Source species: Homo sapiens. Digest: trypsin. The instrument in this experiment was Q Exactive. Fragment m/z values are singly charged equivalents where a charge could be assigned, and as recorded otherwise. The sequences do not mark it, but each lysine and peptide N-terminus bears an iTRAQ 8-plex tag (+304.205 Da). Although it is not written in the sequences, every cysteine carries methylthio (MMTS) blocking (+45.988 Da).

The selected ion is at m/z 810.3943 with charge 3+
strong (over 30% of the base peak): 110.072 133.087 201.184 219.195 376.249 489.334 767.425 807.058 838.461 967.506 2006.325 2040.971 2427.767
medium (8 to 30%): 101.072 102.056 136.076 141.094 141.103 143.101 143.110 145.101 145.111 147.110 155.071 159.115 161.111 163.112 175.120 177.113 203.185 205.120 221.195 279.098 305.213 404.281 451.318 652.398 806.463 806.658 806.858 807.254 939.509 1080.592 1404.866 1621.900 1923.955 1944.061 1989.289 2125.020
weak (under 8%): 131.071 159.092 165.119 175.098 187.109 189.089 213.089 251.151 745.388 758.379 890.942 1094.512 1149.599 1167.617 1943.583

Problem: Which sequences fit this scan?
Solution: ALYDAELSQM[Oxidation]QTHISDTSV (confidence 98%)

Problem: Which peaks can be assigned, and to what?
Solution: 205.120 = y2+, 758.379 = y7+, 376.249 = b1+, 489.334 = b2+, 652.398 = b3+, 767.425 = b4+, 838.461 = b5+, 967.506 = b6+, 1080.592 = b7+, 1167.617 = b8+, 187.109 = y2-H2O+, 1149.599 = b8-H2O+, 939.509 = a6+, 101.072 = imm Q, 102.056 = imm E, 110.072 = imm H, 136.076 = imm Y, 305.213 = intact tag